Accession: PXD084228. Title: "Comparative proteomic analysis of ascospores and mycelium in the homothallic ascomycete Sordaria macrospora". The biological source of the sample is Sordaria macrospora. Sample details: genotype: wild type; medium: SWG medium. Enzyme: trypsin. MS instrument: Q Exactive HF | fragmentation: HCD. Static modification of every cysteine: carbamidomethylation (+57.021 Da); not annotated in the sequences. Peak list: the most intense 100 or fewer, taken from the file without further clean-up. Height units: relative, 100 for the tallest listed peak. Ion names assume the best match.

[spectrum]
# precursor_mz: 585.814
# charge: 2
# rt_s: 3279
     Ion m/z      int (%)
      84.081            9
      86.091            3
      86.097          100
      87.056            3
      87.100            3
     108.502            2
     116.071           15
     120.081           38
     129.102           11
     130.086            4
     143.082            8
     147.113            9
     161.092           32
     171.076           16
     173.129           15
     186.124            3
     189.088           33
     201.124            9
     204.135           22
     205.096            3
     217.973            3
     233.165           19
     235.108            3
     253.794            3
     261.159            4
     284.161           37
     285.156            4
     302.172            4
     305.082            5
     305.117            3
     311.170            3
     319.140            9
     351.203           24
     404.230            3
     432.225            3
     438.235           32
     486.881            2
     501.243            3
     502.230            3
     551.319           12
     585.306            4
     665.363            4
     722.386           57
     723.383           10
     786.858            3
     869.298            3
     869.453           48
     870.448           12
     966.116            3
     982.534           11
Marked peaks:
147.113	y1 +K
204.135	y2 +G
351.203	y3 +F
438.235	y4 +S
551.319	y5 +L
665.363	y6 +N
722.386	y7 +G
869.453	y8 +F
982.534	y9 +L
189.088	b2 +TS
302.172	b3 +L
129.102	y1-H2O
130.086	y1-NH3
186.124	y2-H2O
171.076	b2-H2O
284.161	b3-H2O
161.092	a2
173.129	internal-SL-CO
201.124	internal-SL
205.096	internal-FG
233.165	internal-LF-CO
235.108	internal-SF
261.159	internal-LF
285.156	internal-GNL
319.140	internal-FGN
432.225	internal-LFGN
84.081	immonium K-NH3
86.097	immonium L/I
87.056	immonium N
120.081	immonium F
87.100	immonium L/I M+1
723.383	y7 M+1
Hits: {"TSLFGNLSFGK": "99%"}
Formula: C54H83N13O16 | Explained intensity: 88% | Bonds covered: 9 of 10 | From protein: PH domain-containing protein (SMACR_00211, A0A8S9A1B3) | Taxon: Sordaria macrospora | Measured neutral mass: 1169.613 Da | Residues whose order the peaks leave open: T1-S2